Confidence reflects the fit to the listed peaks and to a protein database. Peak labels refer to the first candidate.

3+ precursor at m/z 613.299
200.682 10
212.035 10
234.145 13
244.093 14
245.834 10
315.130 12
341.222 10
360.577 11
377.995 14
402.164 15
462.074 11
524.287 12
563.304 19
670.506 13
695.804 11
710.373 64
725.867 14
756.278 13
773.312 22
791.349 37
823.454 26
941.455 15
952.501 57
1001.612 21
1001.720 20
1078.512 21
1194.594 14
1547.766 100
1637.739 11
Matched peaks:
- 234.15: y2 +SK
- 563.30: y5 +TDI
- 710.37: y6 +F
- 823.45: y7 +I
- 952.50: y8 +E
- 244.09: b2 +NE
- 315.13: b3 +A
- 402.16: b4 +S
- 773.31: b7 +ENQ
- 524.29: y9-H2O++
- 756.28: b7-NH3
Putative IDs:
- NEASENQLEIFTDISK - 99%
Modifications: none
Elemental formula: C78H124N20O31
Theoretical neutral mass: 1836.8741 Da
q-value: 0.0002
From protein: Nucleoporin NUP82 (NUP82, P40368)
Residues: 518-533
Measured neutral mass: 1836.875 Da
Order not fixed by the main ion series: N1-E2, E5-Q7, T12-I14, S15-K16

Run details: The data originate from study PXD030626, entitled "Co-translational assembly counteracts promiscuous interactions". Sample organism: Saccharomyces cerevisiae. Sample details: material: affinity pull-down eluate. Digestion of the proteins employed trypsin. Instrument = Orbitrap Fusion Lumos. Processing: isotope clusters collapsed and converted to charge 1; other peaks left as measured.